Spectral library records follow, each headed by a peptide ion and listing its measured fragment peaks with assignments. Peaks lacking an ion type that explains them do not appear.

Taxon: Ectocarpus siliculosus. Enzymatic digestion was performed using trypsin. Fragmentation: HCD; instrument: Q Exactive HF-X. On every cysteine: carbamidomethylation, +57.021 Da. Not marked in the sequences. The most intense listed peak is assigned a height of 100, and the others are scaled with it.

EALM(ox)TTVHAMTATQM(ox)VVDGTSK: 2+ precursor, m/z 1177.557
201.087 | 5 <b2>
234.145 | 15 <y2>
314.171 | 7 <b3>
335.193 | 7 <y3>
374.204 | 8 <y4-H2O>
392.214 | 60 <y4>
443.195 | 6 <b4-H2O>
461.208 | 7 <b4>
507.241 | 36 <y5>
544.243 | 4 <b5-H2O>
606.310 | 23 <y6>
645.292 | 9 <b6-H2O>
705.378 | 10 <y7>
744.360 | 9 <b7-H2O>
762.370 | 4 <b7>
788.418 | 6 <y8-CH4SO>
796.876 | 7 <y15²⁺>
825.373 | 6 <b15²⁺>
835.431 | 8 <b8-CH4SO>
852.411 | 6 <y8>
871.434 | 5 <a8>
881.420 | 5 <b8-H2O>
899.431 | 18 <b8>
906.469 | 8 <b9-CH4SO>
952.456 | 4 <b9-H2O>
970.466 | 16 <b9>
988.974 | 4 <y19-CH4SO²⁺>
1017.521 | 5 <y10-CH4SO>
1020.977 | 4 <y19²⁺>
1037.511 | 5 <b10-CH4SO>
1081.524 | 10 <y10>
1083.509 | 4 <b10-H2O>
1088.556 | 5 <y11-CH4SO>
1101.509 | 11 <b10>
1145.564 | 100 <precursor-CH4SO²⁺>
1152.556 | 8 <y11>
1168.561 | 24 <precursor-H2O²⁺>
1189.602 | 7 <y12-CH4SO>
1202.554 | 7 <b11>
1253.603 | 11 <y12>
1255.591 | 5 <b12-H2O>
1273.599 | 6 <b12>
1320.648 | 10 <y13-CH4SO>
1374.648 | 4 <b13>
1384.648 | 15 <y13>
1391.687 | 12 <y14-CH4SO>
1455.686 | 18 <y14>
1502.703 | 5 <b14>
1528.746 | 16 <y15-CH4SO>
1592.745 | 27 <y15>
1691.822 | 6 <y16>
1847.880 | 4 <b17>
1898.914 | 7 <b18-CH4SO>
1962.904 | 7 <b18>
Assignment confidence: 0.99

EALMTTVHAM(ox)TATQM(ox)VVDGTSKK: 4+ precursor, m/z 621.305
173.092 | 49 <a2>
183.077 | 22 <b2-H2O>
185.128 | 11 <int. AL>
201.087 | 47 <b2>
216.134 | 12 <int. SK>
217.137 | 22 <int. LM-CO>
230.114 | 10 <int. TQ>
233.095 | 9 <int. MT>
245.132 | 7 <int. LM>
296.161 | 35 <b3-H2O>
314.171 | 16 <b3>
362.240 | 10 <y3>
490.758 | 8 <y9²⁺>
520.309 | 46 <y5>
528.244 | 8 <b5-H2O>
546.275 | 11 <y10-NH3²⁺>
617.327 | 8 <y6-H2O>
635.336 | 73 <y6>
646.316 | 8 <y18³⁺>
680.001 | 20 <y19³⁺>
723.683 | 9 <y20³⁺>
734.404 | 100 <y7>
833.473 | 58 <y8>
836.916 | 8 <y16-CH4SO²⁺>
868.918 | 16 <y16²⁺>
916.516 | 18 <y9-CH4SO>
980.507 | 32 <y9>
1108.573 | 8 <y10>
Assignment confidence: 0.98